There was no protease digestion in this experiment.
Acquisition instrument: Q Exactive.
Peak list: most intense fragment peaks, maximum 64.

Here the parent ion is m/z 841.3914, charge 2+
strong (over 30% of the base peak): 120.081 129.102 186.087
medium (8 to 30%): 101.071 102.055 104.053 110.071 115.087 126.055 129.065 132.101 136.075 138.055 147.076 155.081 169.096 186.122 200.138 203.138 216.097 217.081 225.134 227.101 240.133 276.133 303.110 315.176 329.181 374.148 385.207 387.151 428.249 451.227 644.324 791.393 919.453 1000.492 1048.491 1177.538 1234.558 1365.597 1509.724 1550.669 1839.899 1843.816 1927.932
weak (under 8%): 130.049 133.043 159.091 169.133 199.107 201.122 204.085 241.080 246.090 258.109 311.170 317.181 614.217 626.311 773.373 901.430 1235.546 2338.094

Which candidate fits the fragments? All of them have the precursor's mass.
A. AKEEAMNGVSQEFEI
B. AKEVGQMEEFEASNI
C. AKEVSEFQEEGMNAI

C, namely AKEVSEFQEEGMNAI. Count of matched b and y ions: 4 for A, 5 for B and 14 for C.

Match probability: 99%
Peak assignments:
- 101.07: immonium Q
- 102.06: immonium E
- 104.05: immonium M
- 120.08: immonium F
- 132.10: y1+
- 200.14: b2+
- 203.14: y2+
- 303.11: internal-GMN
- 311.17: b3-H2O+
- 317.18: y3+
- 329.18: b3+
- 374.15: internal-GMNA
- 387.15: internal-QEE
- 428.25: b4+
- 451.23: b8-H2O++
- 626.31: b6-H2O+
- 644.32: b6+
- 773.37: b7-H2O+
- 791.39: b7+
- 901.43: b8-H2O+
- 919.45: b8+
- 1048.49: b9+
- 1177.54: b10+
- 1234.56: b11+
- 1365.60: b12+
- 1550.67: b14+